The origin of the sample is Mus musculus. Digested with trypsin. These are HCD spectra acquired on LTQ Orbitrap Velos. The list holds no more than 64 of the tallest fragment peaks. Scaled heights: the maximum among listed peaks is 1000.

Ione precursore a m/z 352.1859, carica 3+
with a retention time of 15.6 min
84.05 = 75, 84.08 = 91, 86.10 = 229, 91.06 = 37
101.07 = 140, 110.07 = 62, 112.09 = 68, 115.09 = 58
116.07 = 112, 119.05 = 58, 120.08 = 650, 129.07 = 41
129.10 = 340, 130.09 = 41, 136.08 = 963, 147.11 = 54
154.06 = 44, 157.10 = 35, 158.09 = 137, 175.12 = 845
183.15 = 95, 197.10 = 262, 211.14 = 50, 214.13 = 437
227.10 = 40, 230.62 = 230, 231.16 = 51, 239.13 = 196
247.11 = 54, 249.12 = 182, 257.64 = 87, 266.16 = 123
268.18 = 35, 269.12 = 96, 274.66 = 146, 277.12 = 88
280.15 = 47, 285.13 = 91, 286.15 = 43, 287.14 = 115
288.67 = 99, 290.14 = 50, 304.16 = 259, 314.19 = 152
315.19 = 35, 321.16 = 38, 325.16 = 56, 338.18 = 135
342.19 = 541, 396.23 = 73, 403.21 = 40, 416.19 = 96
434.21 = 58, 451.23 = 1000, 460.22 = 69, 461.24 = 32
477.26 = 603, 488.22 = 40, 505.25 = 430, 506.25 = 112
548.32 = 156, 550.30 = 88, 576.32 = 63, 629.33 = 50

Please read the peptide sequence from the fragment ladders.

Taking the precursor at m/z 352.1859 with its charge of 3+, we get a neutral mass of 1053.536 Da.

Beginning at water plus a proton (19.018), read the y ions from the C-terminus:
y1 175.12: +156.10 = R
y2 304.16: +129.04 = E
y3 451.23: +147.07 = F
y4 550.30: +99.07 = V
Intact peptide (MH+) less the final y ion: 504.24 = residues not identified by this step

Beginning at a proton (1.007), read the b ions from the N-terminus:
b2 214.13: +213.12 = a gap that may be G + R, or N + V (this step gives no order)
b3 342.19: +128.06 = Q
b4 505.25: +163.06 = Y

These singly charged ions give only part of the sequence: [213.12]QYVFER.

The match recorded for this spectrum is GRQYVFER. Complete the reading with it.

213.12: GR, 213.123 by calculation
Its calculated mass is 1053.536 Da, and the precursor gives 1053.536.

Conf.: 0.99
Interpreted peaks: {"y3": 451.23, "Imm-Y": 136.08, "y1": 175.12, "Imm-F": 120.08, "a4": 477.26, "b3": 342.19, "b2": 214.13, "b4": 505.25, "b2-NH3": 197.10, "y2": 304.16, "int. FE-CO": 249.12, "a3": 314.19, "Imm-Q": 101.07, "y1-NH3": 158.09, "y2-NH3": 287.14, "y4": 550.30, "int. FE": 277.12, "Imm-E-H2O": 84.05, "Imm-R-NH3": 112.09, "y3-NH3": 434.21, "b3-NH3": 325.16, "b4-NH3": 488.22}